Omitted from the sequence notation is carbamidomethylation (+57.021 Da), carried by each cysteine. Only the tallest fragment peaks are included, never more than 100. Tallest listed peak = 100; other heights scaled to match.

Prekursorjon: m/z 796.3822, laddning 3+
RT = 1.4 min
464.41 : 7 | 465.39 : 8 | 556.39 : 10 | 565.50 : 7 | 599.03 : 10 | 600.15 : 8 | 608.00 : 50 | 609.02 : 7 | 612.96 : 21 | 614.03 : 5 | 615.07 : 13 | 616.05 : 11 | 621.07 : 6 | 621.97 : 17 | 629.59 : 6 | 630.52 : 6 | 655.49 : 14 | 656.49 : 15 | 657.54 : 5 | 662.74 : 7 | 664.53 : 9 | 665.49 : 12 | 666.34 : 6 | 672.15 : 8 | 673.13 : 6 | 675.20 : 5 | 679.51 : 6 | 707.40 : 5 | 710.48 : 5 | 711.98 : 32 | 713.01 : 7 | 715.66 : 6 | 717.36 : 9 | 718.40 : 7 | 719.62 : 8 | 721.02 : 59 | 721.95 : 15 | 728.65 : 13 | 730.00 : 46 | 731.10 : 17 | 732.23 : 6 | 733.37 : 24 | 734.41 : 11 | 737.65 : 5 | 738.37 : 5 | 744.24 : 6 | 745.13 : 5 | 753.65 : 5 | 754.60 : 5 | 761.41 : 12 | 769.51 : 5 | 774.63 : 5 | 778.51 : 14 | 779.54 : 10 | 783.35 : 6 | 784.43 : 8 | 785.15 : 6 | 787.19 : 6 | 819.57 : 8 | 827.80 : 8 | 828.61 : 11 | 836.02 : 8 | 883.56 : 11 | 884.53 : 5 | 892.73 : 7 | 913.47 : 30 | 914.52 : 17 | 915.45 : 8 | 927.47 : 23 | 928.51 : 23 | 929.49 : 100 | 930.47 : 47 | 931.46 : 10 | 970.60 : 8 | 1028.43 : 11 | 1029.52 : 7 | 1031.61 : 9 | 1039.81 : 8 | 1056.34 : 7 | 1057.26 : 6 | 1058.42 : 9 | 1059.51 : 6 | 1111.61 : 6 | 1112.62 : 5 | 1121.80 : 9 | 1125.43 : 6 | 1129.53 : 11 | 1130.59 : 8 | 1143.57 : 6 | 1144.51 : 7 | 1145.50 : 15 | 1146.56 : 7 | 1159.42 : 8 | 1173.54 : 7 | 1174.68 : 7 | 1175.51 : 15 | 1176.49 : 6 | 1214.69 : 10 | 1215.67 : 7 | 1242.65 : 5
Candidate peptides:
1) ALDDHTFEVTLSEPVP(ox)YFYK [0.65]
2) ALDDHTFEVTLSEP(ox)VPYFYK [0.05]
Neutral mass: 2386.125 Da
Peak labels under the best match:
m/z 733.37: y5+
m/z 929.49: y7+
m/z 1058.42: y8+
m/z 1145.50: y9+
m/z 1028.43: b9+
m/z 1129.53: b10+
m/z 1242.65: b11+
m/z 621.97: b11++
m/z 665.49: b12++
m/z 778.51: b14++
m/z 1039.81: b18++
m/z 556.39: b10-H2O++
m/z 612.96: b11-H2O++
m/z 656.49: b12-H2O++
m/z 465.39: b8++ or y7++
m/z 721.02: b13-H2O++ or y12-H2O++
m/z 730.00: y12++ or b13++
m/z 734.41: y5+ isotope
m/z 930.47: y7+ isotope
m/z 1029.52: b9+ isotope
m/z 1059.51: y8+ isotope
m/z 1130.59: b10+ isotope
m/z 1146.56: y9+ isotope

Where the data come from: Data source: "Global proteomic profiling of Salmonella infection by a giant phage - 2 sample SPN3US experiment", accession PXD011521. Digestion of the proteins employed trypsin. The instrument used was LTQ Orbitrap Velos. Fragment masses are of low resolution, good to about 0.5 m/z.